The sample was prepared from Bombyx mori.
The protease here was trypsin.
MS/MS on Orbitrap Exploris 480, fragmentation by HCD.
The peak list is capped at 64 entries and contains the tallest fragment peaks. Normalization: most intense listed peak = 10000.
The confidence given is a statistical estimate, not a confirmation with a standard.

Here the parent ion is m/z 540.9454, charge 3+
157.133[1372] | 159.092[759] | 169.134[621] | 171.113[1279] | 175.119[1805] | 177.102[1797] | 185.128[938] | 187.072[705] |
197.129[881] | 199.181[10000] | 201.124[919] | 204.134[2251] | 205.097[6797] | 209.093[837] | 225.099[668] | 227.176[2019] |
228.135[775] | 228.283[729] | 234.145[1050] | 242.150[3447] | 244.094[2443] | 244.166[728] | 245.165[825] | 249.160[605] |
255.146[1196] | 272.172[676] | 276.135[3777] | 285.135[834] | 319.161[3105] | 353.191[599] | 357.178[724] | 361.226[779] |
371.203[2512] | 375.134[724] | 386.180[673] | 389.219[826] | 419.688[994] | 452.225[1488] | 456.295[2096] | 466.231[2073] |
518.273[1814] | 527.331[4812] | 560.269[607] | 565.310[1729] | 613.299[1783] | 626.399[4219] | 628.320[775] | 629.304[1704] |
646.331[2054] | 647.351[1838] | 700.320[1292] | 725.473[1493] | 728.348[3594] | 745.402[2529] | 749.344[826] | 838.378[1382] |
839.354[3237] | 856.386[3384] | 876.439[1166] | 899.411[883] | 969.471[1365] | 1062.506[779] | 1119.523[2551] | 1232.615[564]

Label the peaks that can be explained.
234.145 [y2 +SK], 371.203 [y3 +H], 518.273 [y4 +F], 646.331 [y5 +Q], 1062.506 [y9], 1119.523 [y10 +G], 560.269 [y10(2+)], 1232.615 [y11 +L], 205.097 [b2 +FG], 276.135 [b3 +A], 389.219 [b4 +L], 876.439 [b9], 353.191 [y3-H2O], 628.320 [y5-H2O], 629.304 [y5-NH3], 177.102 [a2], 361.226 [a4], 228.135 [LGG internal], 242.150 [GAL internal], 244.094 [GGE internal], 357.178 [LGGE internal], 375.134 [GGEM internal]

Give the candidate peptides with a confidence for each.
FGALLGGEMVQFHSK
ID confidence: confident

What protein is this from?
Dynein heavy chain, cytoplasmic (A0A8R2M4E9), residues 1132 to 1146 (not unique: other genes encoding it, 4).